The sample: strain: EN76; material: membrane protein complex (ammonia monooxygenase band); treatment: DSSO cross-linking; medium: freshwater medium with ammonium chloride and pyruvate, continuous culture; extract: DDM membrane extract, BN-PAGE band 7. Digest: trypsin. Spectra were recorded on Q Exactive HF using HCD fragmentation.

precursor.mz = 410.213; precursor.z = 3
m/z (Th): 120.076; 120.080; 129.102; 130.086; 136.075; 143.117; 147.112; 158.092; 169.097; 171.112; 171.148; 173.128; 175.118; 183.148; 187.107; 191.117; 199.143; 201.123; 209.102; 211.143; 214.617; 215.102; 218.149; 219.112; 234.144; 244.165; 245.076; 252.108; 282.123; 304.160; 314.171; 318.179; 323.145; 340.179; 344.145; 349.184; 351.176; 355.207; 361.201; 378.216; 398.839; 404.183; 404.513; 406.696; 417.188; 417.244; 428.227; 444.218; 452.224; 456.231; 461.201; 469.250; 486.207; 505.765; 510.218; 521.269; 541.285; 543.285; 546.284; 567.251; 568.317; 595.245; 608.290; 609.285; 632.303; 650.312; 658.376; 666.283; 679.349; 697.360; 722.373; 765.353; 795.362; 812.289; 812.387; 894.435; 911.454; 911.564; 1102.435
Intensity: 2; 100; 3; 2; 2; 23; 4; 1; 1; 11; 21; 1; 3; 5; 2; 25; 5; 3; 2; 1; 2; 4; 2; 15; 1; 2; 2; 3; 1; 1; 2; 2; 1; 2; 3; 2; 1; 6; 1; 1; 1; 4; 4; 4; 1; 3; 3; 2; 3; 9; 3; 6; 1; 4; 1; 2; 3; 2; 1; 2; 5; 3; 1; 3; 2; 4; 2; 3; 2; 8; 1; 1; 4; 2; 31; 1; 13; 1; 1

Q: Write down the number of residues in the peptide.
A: A total of 11 residues.

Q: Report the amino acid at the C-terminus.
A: Lysine, symbol K.

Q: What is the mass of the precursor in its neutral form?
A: 1227.617 Da = 3 × (m/z − 1.00728).

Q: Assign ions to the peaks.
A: immonium F = 120.080, y1-H2O = 129.102, y1-NH3 = 130.086, internal AV-CO = 143.117, y1 = 147.112, internal AV = 171.112, internal VV-CO = 171.148, internal VD-CO = 187.107, a2 = 191.117, internal VV = 199.143, y2-NH3 = 201.123, internal HA = 209.102, internal VD = 215.102, y2 = 218.149, b2 = 219.112, internal DE = 245.076, internal NH = 252.108, internal VVD = 314.171, b3 = 318.179, internal NHA = 323.145, y6-H2O^2 = 340.179, internal VDE = 344.145, y6^2 = 349.184, internal VNH = 351.176, y3 = 355.207, y7^2 = 406.696, b4 = 417.244, y4-NH3 = 452.224, y8^2 = 456.231, y4 = 469.250, y9^2 = 505.765, y10^2 = 541.285, y5 = 568.317, y6-H2O = 679.349, y6 = 697.360, y7-NH3 = 795.362, y7 = 812.387, y8-NH3 = 894.435, y8 = 911.454

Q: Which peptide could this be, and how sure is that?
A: FAVVDEVNHAK
Match confidence: 99%

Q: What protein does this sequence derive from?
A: Peptide/opine/nickel ABC uptake transporter, permease protein (appB, A0A060HH10), residues 45 to 55.

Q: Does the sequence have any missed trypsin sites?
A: No missed sites.